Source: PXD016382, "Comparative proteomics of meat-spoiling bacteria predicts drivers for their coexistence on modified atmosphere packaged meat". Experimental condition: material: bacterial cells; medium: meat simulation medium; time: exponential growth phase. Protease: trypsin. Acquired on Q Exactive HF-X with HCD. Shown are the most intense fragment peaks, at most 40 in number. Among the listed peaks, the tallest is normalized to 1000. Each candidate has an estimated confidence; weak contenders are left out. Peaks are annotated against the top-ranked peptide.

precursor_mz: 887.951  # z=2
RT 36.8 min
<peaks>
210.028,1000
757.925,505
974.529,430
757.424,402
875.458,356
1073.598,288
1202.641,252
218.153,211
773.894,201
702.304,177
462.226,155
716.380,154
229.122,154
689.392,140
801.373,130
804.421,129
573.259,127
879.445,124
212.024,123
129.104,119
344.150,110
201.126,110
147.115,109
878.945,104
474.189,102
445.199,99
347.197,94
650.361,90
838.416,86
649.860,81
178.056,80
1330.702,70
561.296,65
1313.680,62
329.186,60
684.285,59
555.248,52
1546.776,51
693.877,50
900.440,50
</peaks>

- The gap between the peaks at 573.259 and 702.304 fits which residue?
  Difference 129.045, in line with glutamate (E) (residue mass 129.043).

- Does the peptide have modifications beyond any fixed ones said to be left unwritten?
  No, none.

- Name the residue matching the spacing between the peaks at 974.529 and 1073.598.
  The spacing of 99.069 matches valine (V), whose residue mass is 99.068.

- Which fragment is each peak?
  129.104: y1-H2O
147.115: y1
201.126: a2
218.153: y2
229.122: b2
329.186: y3-H2O
344.150: b3
347.197: y3
445.199: b4
462.226: y4
474.189: internal EDTQ
555.248: b5-H2O
561.296: y5
573.259: b5
689.392: y6
702.304: b6
716.380: y13++
773.894: y14++
801.373: b7
804.421: y7
838.416: y15++
875.458: y8
878.945: precursor-H2O++
879.445: precursor-NH3++
900.440: b8
974.529: y9
1073.598: y10
1202.641: y11
1313.680: b12
1330.702: y12
1546.776: y14

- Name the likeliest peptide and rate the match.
  VEDTQEVVADKVDEAK
Certainty: firm

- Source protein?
  General stress protein (CNY62_10235, A0A1D2JXD2, Brochothrix thermosphacta), residues 122 to 137; the same sequence is also encoded elsewhere (other genes: 1).

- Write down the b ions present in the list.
  b2, b3, b4, b5, b6, b7, b8 and b12.